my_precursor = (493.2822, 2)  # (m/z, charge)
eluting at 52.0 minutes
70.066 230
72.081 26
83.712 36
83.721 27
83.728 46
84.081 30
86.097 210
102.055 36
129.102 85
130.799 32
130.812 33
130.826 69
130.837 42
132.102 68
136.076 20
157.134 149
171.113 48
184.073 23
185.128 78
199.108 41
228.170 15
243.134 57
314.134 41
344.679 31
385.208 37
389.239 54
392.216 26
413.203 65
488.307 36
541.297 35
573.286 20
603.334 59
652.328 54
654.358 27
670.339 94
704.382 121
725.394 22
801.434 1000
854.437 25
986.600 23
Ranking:
1) LAPTDVKEL	99%
Chemical formula: C44H76N10O15
Bonds covered: 6 of 8
Protein match: Ataxin-2-like protein (ATXN2L, Q8WWM7)
Order taken from the database: L1-A2, K7-E8
Annotated peaks: 132.102 is y1, 389.239 is y3, 488.307 is y4, 603.334 is y5, 704.382 is y6, 801.434 is y7, 185.128 is b2, 243.134 is y2-H2O, 392.216 is y7-H2O++, 157.134 is a2, 171.113 is internal PT-CO, 199.108 is internal PT, 228.170 is internal VK, 314.134 is internal PTD, 413.203 is internal PTDV, 541.297 is internal PTDVK, 670.339 is internal PTDVKE, 70.066 is imm(P), 72.081 is imm(V), 84.081 is imm(K-NH3), 86.097 is imm(L/I), 102.055 is imm(E)

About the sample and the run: The analysed material came from Homo sapiens. Sample details: material: lung tumor tissue; clinical group: non-small cell lung carcinoma; extract: MHC class I immunoprecipitation (W6/32), eluted peptides. Was there a digestion step? No, the peptides were measured without protease treatment. The instrument used was orbitrap.